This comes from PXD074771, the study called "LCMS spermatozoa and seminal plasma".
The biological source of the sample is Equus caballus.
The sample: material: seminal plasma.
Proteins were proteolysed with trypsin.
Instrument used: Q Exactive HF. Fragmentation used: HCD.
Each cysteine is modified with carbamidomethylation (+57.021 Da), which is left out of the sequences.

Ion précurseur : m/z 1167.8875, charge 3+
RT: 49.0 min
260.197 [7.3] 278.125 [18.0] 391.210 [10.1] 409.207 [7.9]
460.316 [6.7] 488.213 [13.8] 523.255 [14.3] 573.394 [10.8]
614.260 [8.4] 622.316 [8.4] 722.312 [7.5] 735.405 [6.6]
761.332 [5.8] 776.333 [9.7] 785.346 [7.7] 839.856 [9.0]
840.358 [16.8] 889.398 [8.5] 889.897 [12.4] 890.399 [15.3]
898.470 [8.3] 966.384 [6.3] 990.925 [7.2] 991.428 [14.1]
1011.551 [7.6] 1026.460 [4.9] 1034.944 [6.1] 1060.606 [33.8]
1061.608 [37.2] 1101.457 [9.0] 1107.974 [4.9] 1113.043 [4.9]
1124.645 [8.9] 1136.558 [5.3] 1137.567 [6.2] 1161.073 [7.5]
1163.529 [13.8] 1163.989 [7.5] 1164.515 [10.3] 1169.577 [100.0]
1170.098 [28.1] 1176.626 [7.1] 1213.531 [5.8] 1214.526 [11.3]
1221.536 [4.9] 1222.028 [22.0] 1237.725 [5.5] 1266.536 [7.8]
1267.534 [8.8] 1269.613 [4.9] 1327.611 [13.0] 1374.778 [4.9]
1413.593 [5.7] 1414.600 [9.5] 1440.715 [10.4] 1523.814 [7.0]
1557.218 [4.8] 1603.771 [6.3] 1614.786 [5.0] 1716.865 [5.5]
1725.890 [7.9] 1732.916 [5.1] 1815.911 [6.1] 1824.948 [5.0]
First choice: [Delta:H(2)C(2)]-HNLSEDEDTAQFHQVSDSFLDPQFDLSLLK (35%)
Neutral mass: 3500.641 Da
Labelled peaks:
260.197	y2+
278.125	b2+
391.210	b3+
460.316	y4+
488.213	int(DPQF)
573.394	y5+
722.312	b6+
839.856	b14++
840.358	b14++ isotope
889.398	b15++
889.897	b15++ isotope
890.399	b15++ 2nd isotope
966.384	b8+
1060.606	y9+
1061.608	y9+ isotope
1221.536	b21++
1266.536	b11+
1267.534	b11+ isotope
1413.593	b12+
1414.600	b12+ isotope
1603.771	y28-H2O++